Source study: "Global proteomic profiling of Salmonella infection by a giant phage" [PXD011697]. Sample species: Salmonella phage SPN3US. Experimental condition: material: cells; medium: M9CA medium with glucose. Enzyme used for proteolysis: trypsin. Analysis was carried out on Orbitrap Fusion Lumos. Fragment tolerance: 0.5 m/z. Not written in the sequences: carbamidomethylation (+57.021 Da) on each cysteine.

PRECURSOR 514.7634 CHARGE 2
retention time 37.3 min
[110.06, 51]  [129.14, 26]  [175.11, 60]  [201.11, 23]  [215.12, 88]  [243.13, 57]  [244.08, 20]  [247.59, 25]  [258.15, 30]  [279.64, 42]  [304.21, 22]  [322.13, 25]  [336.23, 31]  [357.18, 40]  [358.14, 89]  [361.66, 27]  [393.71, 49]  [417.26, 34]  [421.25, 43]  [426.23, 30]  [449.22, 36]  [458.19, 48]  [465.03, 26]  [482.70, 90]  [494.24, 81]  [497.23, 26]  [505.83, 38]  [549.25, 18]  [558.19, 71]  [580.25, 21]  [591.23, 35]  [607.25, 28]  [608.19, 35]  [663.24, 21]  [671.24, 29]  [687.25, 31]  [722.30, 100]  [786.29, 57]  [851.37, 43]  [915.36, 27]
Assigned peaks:
* 110.06 = H immonium
* 175.11 = y1+
* 215.12 = a2+
* 243.13 = b2+
* 279.64 = y4++
* 304.21 = y2-H2O+
* 322.13 = y2+
* 336.23 = y5++
* 358.14 = b3+
* 393.71 = y6++
* 421.25 = y3+
* 458.19 = y7++
* 505.83 = parent-H2O++
* 558.19 = y4+
* 580.25 = a5+
* 608.19 = b5+
* 671.24 = y5+
* 786.29 = y6+
* 915.36 = y7+
Top hit: LEDLHVM[Oxidation]R
Confidence: 99%
PTMs: oxidation on M7 | Monoisotopic mass: 1027.5121 Da | Source protein: Uncharacterized protein (SPN3US_0179, G5DES2) | Location: 13-20 | Organism: Salmonella phage | Measured neutral mass: 1027.512 Da | Residues the ladder does not order: none